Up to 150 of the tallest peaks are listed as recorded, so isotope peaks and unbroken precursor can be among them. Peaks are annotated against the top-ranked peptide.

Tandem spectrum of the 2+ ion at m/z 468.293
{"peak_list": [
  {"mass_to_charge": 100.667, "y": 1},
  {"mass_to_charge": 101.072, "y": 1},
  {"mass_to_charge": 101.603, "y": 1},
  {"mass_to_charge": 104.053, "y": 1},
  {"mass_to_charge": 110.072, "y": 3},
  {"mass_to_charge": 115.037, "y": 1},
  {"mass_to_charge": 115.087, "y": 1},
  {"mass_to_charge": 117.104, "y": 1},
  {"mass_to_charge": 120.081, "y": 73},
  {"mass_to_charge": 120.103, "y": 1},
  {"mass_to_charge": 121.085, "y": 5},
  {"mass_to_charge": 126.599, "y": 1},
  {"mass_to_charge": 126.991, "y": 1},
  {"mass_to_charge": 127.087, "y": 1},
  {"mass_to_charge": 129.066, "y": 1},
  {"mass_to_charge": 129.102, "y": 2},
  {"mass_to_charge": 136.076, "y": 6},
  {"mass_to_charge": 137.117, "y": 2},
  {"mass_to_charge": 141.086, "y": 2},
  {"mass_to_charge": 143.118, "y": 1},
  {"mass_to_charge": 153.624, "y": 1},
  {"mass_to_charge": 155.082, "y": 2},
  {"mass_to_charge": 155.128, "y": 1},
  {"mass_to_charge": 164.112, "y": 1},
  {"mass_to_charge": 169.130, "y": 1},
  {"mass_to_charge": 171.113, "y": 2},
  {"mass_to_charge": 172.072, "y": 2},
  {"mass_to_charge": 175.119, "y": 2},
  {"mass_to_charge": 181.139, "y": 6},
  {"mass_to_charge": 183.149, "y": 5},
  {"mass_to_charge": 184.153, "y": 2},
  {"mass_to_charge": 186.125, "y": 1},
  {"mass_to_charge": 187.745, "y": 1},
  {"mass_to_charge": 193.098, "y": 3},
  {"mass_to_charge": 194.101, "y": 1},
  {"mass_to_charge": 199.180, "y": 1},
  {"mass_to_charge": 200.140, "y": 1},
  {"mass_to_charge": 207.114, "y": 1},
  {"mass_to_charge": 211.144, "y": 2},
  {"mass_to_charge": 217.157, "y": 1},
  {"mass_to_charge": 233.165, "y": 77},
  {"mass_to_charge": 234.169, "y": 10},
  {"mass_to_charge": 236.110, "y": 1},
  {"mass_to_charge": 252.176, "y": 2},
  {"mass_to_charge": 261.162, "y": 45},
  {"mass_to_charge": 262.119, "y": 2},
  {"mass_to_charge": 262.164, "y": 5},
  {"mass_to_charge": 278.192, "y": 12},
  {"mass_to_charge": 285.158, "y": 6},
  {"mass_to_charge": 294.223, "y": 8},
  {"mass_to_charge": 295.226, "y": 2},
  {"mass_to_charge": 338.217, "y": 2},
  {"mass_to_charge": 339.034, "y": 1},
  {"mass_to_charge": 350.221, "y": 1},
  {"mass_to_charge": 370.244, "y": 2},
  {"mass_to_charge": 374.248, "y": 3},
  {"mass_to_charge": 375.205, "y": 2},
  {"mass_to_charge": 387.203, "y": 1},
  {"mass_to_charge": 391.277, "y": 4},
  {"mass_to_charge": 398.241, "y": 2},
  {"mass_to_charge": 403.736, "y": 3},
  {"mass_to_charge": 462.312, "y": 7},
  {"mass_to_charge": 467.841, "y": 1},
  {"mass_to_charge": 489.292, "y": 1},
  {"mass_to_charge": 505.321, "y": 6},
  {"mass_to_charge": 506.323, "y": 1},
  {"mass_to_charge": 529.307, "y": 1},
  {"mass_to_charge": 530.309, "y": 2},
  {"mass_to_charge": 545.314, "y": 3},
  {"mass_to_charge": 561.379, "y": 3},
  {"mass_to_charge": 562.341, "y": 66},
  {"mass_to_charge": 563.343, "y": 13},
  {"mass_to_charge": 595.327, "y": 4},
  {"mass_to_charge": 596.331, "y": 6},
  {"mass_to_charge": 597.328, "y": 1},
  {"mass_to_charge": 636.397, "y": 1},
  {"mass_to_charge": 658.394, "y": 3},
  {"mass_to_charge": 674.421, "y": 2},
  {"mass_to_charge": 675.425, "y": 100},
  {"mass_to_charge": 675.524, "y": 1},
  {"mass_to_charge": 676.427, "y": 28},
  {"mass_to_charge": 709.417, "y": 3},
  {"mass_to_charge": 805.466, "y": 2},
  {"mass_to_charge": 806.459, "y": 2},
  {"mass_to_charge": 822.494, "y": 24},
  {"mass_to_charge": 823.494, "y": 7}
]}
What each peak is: y1 +R[Label:13C(6)] = 181.139 | y2 +P = 278.192 | y3 +L = 391.277 | y4 +N = 505.321 | y5 +G = 562.341 | y6 +I = 675.425 | y6 2+ = 338.217 | y7 +F = 822.494 | b2 +LF = 261.162 | b3 +I = 374.248 | b5 +GN = 545.314 | b6 +L = 658.394 | y1-NH3 = 164.112 | y7-NH3 = 805.466 | a2 = 233.165 | internal IG-CO = 143.118 | internal IG = 171.113 | internal GN = 172.072 | internal LP-CO = 183.149 | internal LP = 211.144 | internal IGN = 285.158 | internal IGNL = 398.241 | imm(F) = 120.081 | imm(F) M+1 = 121.085 | a2 M+1 = 234.169 | b2 M+1 = 262.164 | y4 M+1 = 506.323 | y5 M+1 = 563.343 | y6 M+1 = 676.427 | y7 M+1 = 823.494
Possible sequences:
1. LFIGNLPR[Label:13C(6)] (confidence 99%)
Monoisotopic mass: 934.5696 Da
Explained intensity: 83%
Bonds covered: 7 of 7
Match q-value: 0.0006
Observed mass: 934.571 Da
Order taken from the database: none

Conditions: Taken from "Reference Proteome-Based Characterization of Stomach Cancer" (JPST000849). Material from Homo sapiens was analysed. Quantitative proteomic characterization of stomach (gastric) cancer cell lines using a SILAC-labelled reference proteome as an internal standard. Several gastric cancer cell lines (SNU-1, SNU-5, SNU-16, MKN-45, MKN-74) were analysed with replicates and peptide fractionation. The sample: strain: SNU-1; material: cells; health: stomach cancer; fraction: fraction 7. Proteolytic enzyme: trypsin. Recorded with HCD fragmentation (instrument: Q Exactive).